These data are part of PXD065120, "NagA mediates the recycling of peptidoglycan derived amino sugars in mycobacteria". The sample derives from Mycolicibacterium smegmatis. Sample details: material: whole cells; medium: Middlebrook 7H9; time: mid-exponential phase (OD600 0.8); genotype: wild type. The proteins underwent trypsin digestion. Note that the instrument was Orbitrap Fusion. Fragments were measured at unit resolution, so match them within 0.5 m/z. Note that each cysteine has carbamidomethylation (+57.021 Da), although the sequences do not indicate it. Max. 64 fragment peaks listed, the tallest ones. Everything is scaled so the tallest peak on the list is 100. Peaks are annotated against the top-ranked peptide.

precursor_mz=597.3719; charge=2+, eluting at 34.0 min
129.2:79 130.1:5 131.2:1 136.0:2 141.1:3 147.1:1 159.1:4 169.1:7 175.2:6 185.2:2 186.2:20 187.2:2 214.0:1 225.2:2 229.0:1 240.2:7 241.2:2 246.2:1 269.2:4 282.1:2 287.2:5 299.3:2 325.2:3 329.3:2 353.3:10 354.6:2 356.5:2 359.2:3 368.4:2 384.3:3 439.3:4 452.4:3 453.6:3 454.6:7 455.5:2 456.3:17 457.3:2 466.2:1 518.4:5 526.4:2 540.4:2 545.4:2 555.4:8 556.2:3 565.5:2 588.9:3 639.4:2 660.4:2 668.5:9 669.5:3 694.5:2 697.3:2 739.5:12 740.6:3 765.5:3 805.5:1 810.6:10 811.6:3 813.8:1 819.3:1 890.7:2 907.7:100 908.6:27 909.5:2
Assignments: 141.1 (b2-H2O); 159.1 (b2); 175.2 (y1); 269.2 (b3-H2O); 287.2 (b3); 359.2 (y3); 384.3 (b4); 439.3 (y4-NH3); 456.3 (y4); 457.3 (y4 iso1); 518.4 (y10^2); 555.4 (y5); 556.2 (y5 iso1); 668.5 (y6); 669.5 (y6 iso1); 739.5 (y7); 740.6 (y7 iso1); 810.6 (y8); 811.6 (y8 iso1); 907.7 (y9); 908.6 (y9 iso1)
Candidates:
1. TGKPAALVPLAR	99%
Precursor mass error: +0.0 ppm | Explained intensity: 54% | Source protein: Oxppcycle protein OpcA (opcA, I7G8F6) | Protein's organism: Mycolicibacterium smegmatis